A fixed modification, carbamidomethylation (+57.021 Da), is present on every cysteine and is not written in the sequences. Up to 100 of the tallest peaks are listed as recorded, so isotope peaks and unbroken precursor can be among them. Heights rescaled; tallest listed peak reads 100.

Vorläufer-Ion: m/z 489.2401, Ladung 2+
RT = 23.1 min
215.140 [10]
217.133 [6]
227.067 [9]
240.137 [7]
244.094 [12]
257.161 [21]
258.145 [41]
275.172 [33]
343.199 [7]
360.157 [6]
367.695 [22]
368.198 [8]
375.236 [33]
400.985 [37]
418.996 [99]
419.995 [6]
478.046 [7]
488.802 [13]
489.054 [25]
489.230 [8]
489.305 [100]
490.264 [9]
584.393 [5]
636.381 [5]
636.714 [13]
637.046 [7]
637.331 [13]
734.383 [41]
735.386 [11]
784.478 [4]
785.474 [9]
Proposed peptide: DQPFDK[+72.0211]R
Match confidence: 0.90
Theoretical neutral mass: 976.4614 Da
Precursor error: +4.3 ppm
Explained intensity: 25%
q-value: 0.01
Protein match: Chromodomain Y-like protein (CDYL, Q9Y232)
Species: Homo sapiens
Residues the ladder does not order: D1-Q2, F4-D5, K6-R7
Marked peaks: 375.24 y2, 637.33 y4, 734.38 y5, 367.70 y5^2+, 244.09 b2, 227.07 b2-NH3, 360.16 int PFD, 368.20 y5^2+ M+1, 735.39 y5 M+1

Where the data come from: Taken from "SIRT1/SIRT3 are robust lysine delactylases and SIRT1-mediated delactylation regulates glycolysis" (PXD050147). The sample was prepared from Homo sapiens. Proteolysis was carried out with trypsin. Instrument: Q Exactive HF (fragmentation by HCD).